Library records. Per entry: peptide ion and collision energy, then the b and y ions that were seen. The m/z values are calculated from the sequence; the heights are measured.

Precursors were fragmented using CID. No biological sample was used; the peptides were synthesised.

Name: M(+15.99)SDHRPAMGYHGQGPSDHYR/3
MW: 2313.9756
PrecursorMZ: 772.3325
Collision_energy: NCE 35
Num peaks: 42
238.124 1 y3^2
244.084 4 b4^2
322.134 4 b5^2
338.182 6 y2
339.154 3 y5^2
350.102 1 b3
370.661 4 b6^2
387.680 2 y6^2
416.191 2 y7^2
475.241 100 y3
480.220 1 y8^2
487.161 3 b4
500.210 8 b9^2
508.731 15 y9^2
643.262 10 b5
650.271 39 b11^2
658.792 29 y11^2
677.300 19 y5
678.782 39 b12^2
687.303 19 y12^2
740.314 89 b6
742.812 50 b13^2
752.823 26 y13^2
788.341 2 y14^2
819.849 1 b15^2
831.374 40 y7
863.365 5 b16^2
920.878 58 b17^2
942.392 16 b8
959.433 13 y8
983.448 4 y17^2
989.408 2 b18^2
999.414 13 b9
1016.454 59 y9
1040.961 5 y18^2
1070.939 10 b19^2
1084.477 5 y19^2
1153.513 15 y10
1162.477 8 b10
1299.536 11 b11
1356.557 3 b12
1373.598 2 y12

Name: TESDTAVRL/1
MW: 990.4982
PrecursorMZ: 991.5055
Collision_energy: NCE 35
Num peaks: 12
288.203 1 y2
387.271 2 y3
433.157 2 b4
458.309 4 y4
534.204 1 b5
559.356 100 y5
605.241 4 b6
674.383 3 y6
704.310 3 b7
761.415 63 y7
860.411 20 b8
890.458 3 y8

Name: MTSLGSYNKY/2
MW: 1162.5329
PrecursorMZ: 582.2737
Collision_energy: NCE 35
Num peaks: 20
182.081 21 y1
233.095 30 b2
310.176 14 y2
320.127 5 b3
366.172 1 y6^2
424.219 15 y3
433.212 19 b4
466.230 8 y8^2
490.233 14 b5
491.737 25 b9^2
516.753 6 y9^2
587.282 2 y4
674.314 25 y5
731.336 100 y6
740.328 6 b7
844.420 24 y7
854.371 21 b8
931.452 87 y8
982.466 52 b9
1032.500 15 y9

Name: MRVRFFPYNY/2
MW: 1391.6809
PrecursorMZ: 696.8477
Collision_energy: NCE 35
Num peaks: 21
288.149 22 b2
296.124 30 y2
345.697 10 b5^2
387.217 13 b3
419.231 26 b6^2
459.187 47 y3
467.758 14 b7^2
543.318 26 b4
549.289 70 b8^2
556.240 100 y4
631.327 19 y9^2
690.387 8 b5
703.309 6 y5
837.455 25 b6
850.377 7 y6
934.508 5 b7
1006.478 11 y7
1097.571 12 b8
1105.547 36 y8
1211.614 2 b9
1261.648 1 y9

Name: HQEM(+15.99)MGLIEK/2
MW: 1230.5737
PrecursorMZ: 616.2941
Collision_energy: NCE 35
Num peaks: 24
266.125 39 b2
276.155 36 y2
280.176 3 y5^2
337.125 7 b5^2
345.696 6 y6^2
365.636 7 b6^2
389.239 31 y3
395.167 14 b3
419.214 7 y7^2
422.178 16 b7^2
478.720 15 b8^2
502.324 18 y4
543.241 93 b9^2
547.765 49 y9^2
559.345 85 y5
673.243 9 b5
690.385 5 y6
730.265 19 b6
837.421 36 y7
843.349 42 b7
956.433 99 b8
966.463 100 y8
1085.475 53 b9
1094.522 41 y9

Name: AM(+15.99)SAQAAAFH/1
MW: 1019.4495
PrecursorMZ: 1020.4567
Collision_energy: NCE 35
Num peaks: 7
306.112 33 b3
445.219 16 y4
516.257 10 y5
647.282 13 b7
718.319 46 b8
802.384 29 y8
865.387 100 b9

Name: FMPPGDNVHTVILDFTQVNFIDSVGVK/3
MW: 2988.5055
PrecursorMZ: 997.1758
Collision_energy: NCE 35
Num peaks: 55
279.116 1 b2
303.203 8 y3
359.211 4 y7^2
376.169 5 b3
402.271 7 y4
473.222 4 b4
489.303 12 y5
498.224 6 b9^2
530.243 5 b5
539.301 4 y10^2
548.748 6 b10^2
598.282 5 b11^2
603.330 6 y11^2
604.330 31 y6
645.270 11 b6
653.854 7 y12^2
711.366 9 b13^2
717.414 30 y7
727.388 19 y13^2
759.313 11 b7
768.879 8 b14^2
841.443 13 y15^2
842.414 30 b15^2
858.381 20 b8
864.483 28 y8
892.937 33 b16^2
947.520 20 y17^2
956.967 37 b17^2
978.525 100 y9
1006.501 7 b18^2
1063.522 22 b19^2
1066.573 12 y19^2
1077.594 60 y10
1096.488 13 b10
1137.057 27 b20^2
1193.599 27 b21^2
1195.556 16 b11
1205.652 54 y11
1230.642 13 y22^2
1251.112 35 b22^2
1294.628 14 b23^2
1306.700 29 y12
1307.679 52 y24^2
1308.641 22 b12
1344.162 19 b24^2
1356.206 48 y25^2
1372.673 12 b25^2
1421.725 14 b13
1421.726 14 y26^2
1453.769 9 y13
1536.752 12 b14
1568.796 11 y14
1681.880 3 y15
1683.820 2 b15
1794.964 1 y16

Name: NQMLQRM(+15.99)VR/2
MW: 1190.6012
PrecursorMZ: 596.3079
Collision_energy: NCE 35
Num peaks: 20
175.119 43 y1
243.109 74 b2
274.187 23 y2
289.166 6 y4^2
353.195 3 y5^2
374.149 51 b3
386.200 8 b6^2
421.223 21 y3
459.718 23 b7^2
475.257 21 y7^2
487.233 43 b4
509.252 20 b8^2
539.286 42 y8^2
615.292 10 b5
705.382 4 y5
771.393 45 b6
818.466 6 y6
918.428 20 b7
949.507 7 y7
1017.497 100 b8

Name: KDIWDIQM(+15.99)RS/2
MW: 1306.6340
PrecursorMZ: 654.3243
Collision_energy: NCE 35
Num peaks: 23
244.129 21 b2
262.151 7 y2
329.663 2 b5^2
357.213 24 b3
386.205 1 b6^2
409.186 13 y3
450.235 3 b7^2
476.221 8 y7^2
523.752 2 b8^2
532.763 5 y8^2
537.245 49 y4
543.293 28 b4
590.277 7 y9^2
601.803 100 b9^2
650.329 2 y5
658.320 9 b5
765.356 90 y6
771.404 25 b6
899.462 8 b7
951.435 93 y7
1046.498 9 b8
1064.519 54 y8
1179.546 76 y9

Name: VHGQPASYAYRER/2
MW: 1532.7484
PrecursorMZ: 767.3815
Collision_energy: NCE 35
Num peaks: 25
237.135 57 b2
294.156 22 b3
304.162 15 y2
422.215 60 b4
429.217 2 y6^2
456.222 2 b9^2
508.251 4 y8^2
556.778 24 y9^2
590.305 11 b6
623.326 4 y4
649.318 100 y11^2
677.337 17 b7
694.363 10 y5
717.847 38 y12^2
840.400 24 b8
857.426 13 y6
911.437 11 b9
944.458 12 y7
1015.496 1 y8
1074.500 1 b10
1112.548 73 y9
1230.601 4 b11
1240.607 4 y10
1297.628 26 y11
1359.644 61 b12

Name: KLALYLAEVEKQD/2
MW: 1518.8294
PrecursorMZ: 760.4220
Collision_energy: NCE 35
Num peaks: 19
242.186 11 b2
262.103 59 y2
313.223 20 b3
374.180 9 y6^2
387.250 17 b7^2
390.198 80 y3
426.307 55 b4
466.240 5 y8^2
501.305 26 b9^2
519.241 64 y4
547.772 12 y9^2
565.826 11 b10^2
589.371 72 b5
604.314 10 y10^2
618.309 69 y5
639.832 28 y11^2
696.374 22 y12^2
702.455 100 b6
747.352 76 y6

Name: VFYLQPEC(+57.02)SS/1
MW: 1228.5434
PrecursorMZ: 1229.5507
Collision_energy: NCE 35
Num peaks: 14
353.113 2 y3
410.207 3 b3
482.155 1 y4
523.292 4 b4
579.208 100 y5
651.350 12 b5
707.266 12 y6
748.403 1 b6
820.351 6 y7
877.445 5 b7
983.414 11 y8
1037.476 18 b8
1124.508 23 b9
1130.482 1 y9

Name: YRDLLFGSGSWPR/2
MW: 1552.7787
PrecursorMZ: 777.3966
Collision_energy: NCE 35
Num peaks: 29
272.172 13 y2
320.172 23 b2
345.172 1 y6^2
433.232 1 b7^2
435.199 58 b3
447.217 2 y8^2
458.251 13 y3
505.259 3 b9^2
545.283 7 y4
548.283 10 b4
560.301 2 y10^2
602.305 18 y5
661.367 20 b5
689.337 16 y6
690.341 7 b12^2
695.865 7 y12^2
746.358 94 y7
808.435 20 b6
865.457 8 b7
893.426 100 y8
952.489 7 b8
1006.510 55 y9
1009.510 7 b9
1096.542 26 b10
1119.595 97 y10
1234.621 84 y11
1282.621 59 b11
1379.674 9 b12
1390.723 1 y12

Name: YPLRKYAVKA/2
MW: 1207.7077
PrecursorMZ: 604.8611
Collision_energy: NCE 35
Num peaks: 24
218.150 7 y2
261.123 1 b2
276.163 1 y5^2
317.218 2 y3
340.211 1 y6^2
374.207 1 b3
388.255 2 y4
411.237 1 b6^2
418.261 1 y7^2
446.756 1 b7^2
496.290 15 b8^2
523.329 7 y9^2
530.309 3 b4
551.319 8 y5
560.337 100 b9^2
658.404 4 b5
679.414 1 y6
821.467 6 b6
835.515 1 y7
892.504 11 b7
948.599 2 y8
991.572 53 b8
1045.652 1 y9
1119.667 1 b9